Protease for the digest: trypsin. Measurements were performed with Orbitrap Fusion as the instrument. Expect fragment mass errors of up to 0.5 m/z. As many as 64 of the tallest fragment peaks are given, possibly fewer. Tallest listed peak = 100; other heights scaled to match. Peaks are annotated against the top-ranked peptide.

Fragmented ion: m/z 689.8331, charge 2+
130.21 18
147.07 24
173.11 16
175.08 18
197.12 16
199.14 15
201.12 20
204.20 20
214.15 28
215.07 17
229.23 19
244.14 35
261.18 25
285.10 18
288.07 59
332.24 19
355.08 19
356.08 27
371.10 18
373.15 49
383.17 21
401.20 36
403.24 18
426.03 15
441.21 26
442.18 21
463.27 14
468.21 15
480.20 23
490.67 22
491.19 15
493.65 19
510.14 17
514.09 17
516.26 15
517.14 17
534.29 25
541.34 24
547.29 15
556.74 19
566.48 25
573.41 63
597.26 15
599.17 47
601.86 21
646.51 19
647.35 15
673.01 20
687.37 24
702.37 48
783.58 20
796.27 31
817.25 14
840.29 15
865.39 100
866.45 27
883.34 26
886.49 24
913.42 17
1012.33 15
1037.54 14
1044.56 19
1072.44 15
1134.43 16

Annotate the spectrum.
147.07 = y1 +K | 261.18 = y2 +N | 332.24 = y3 +A | 403.24 = y4 +A | 517.14 = y5 +N | 702.37 = y7 +AN | 865.39 = y8 +Y | 173.11 = b2 +GD | 288.07 = b3 +D | 401.20 = b4 +L | 244.14 = y2-NH3 | 383.17 = b4-H2O | 373.15 = a4 | 866.45 = y8 iso1

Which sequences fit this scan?
GDDLIYANNAANK
Probability: 99%
Alternative assignments: nothing close

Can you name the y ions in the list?
y1, y2, y3, y4, y5, y7 and y8.